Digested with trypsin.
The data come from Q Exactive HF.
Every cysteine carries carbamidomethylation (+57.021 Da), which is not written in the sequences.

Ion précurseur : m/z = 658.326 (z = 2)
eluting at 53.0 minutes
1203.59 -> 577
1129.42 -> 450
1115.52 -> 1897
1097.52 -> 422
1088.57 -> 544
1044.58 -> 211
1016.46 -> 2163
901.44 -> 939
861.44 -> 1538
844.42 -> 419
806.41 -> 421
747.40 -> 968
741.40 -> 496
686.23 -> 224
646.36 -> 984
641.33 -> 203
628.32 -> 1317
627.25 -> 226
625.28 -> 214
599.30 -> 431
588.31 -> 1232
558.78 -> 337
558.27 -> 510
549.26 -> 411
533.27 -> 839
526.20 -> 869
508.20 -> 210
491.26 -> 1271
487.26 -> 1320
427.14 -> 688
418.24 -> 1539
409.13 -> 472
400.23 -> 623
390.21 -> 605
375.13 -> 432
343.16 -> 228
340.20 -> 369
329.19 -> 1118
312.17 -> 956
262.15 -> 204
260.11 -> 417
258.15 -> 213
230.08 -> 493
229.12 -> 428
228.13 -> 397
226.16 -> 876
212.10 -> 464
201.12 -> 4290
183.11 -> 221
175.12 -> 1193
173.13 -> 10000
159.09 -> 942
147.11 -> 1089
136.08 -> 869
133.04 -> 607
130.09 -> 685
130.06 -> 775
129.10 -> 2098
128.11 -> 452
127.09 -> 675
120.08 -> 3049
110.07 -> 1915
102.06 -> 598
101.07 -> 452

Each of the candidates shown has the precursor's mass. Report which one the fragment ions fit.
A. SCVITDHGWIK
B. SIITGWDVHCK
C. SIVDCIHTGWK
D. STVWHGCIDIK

SIVDCIHTGWK, candidate C.

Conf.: 0.99
Fragment annotation: 147.11: y_1; 390.21: y_3; 491.26: y_4; 628.32: y_5; 741.40: y_6; 901.44: y_7; 1016.46: y_8; 1115.52: y_9; 558.27: y_9++; 201.12: b_2; 129.10: y_1-H2O; 130.09: y_1-NH3; 1097.52: y_9-H2O; 183.11: b_2-H2O; 173.13: a_2; 375.13: int(VDC); 526.20: int(DCIH); 110.07: imm H; 133.04: imm C(cam); 159.09: imm W